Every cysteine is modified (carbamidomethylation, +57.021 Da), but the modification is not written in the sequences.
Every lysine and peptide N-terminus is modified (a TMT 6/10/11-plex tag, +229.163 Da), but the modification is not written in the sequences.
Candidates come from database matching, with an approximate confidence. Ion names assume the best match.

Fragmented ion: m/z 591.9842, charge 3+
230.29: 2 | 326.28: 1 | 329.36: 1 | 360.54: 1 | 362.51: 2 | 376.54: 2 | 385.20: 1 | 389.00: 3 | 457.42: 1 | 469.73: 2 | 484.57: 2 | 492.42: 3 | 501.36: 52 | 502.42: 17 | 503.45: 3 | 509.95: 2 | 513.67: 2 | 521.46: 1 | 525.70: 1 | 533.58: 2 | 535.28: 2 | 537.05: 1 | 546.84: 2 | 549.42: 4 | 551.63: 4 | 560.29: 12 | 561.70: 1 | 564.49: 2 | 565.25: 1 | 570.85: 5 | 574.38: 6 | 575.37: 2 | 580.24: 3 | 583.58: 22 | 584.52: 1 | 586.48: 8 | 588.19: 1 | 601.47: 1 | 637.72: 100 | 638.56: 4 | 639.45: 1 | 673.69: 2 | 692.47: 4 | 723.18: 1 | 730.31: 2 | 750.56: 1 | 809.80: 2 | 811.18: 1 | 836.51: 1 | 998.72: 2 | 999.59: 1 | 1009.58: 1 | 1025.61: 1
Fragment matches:
389.00: b4^2
501.36: y4
502.42: y4 M+1
551.63: b7^2
570.85: b8-H2O^2
637.72: b9^2
Candidate sequences:
1. VQYRPVEGDPQTR: 0.80
Neutral mass: 1772.931 Da

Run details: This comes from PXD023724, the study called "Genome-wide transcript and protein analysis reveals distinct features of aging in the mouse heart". This one is from Mus musculus. The sample: strain: Diversity Outbred; material: heart; mixed in run: 10 mice of ages 6, 12 and 18 months, both sexes. The proteins were cleaved with trypsin. MS/MS on Orbitrap Fusion, fragmentation by CID. MS2 resolution: low (0.5 m/z tolerance).